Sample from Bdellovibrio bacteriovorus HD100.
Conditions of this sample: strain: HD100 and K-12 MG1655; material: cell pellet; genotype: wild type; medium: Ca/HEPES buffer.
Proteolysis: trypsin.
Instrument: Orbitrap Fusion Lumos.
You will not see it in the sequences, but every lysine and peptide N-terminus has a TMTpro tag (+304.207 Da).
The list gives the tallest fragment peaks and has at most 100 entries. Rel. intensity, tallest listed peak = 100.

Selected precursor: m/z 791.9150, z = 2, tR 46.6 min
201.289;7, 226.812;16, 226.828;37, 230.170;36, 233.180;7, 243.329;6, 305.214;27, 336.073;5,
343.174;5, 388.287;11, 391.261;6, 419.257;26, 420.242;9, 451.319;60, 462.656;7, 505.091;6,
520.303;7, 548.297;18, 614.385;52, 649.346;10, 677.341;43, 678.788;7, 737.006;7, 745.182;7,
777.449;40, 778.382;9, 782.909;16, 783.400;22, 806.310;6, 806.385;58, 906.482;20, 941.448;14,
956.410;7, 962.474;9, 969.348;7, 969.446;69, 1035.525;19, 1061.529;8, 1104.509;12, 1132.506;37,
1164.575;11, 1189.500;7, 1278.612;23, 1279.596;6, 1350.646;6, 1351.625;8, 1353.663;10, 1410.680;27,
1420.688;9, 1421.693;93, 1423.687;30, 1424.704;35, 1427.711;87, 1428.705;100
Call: NEEEYYK (99%)
Modified residues: only the fixed ones
Calculated mass: 1581.8172 Da
Precursor mass error: -1.1 ppm
From protein: Pyruvate kinase (pykA, Q6MLB5)
Location: 338-344
Organism: Bdellovibrio bacteriovorus
Measured neutral mass: 1581.815 Da
Stretches of unproven order: none
Annotated peaks:
cleaved tag 305.214
a1 391.261
b1 419.257
y1 451.319
a2 520.303
b2 548.297
y2 614.385
a3 649.346
b3 677.341
y3 777.449
precursor-18^2 782.909
precursor-17^2 783.400
b4 806.385
y4 906.482
a5 941.448
b5 969.446
y5 1035.525
a6 1104.509
b6 1132.506
y6 1164.575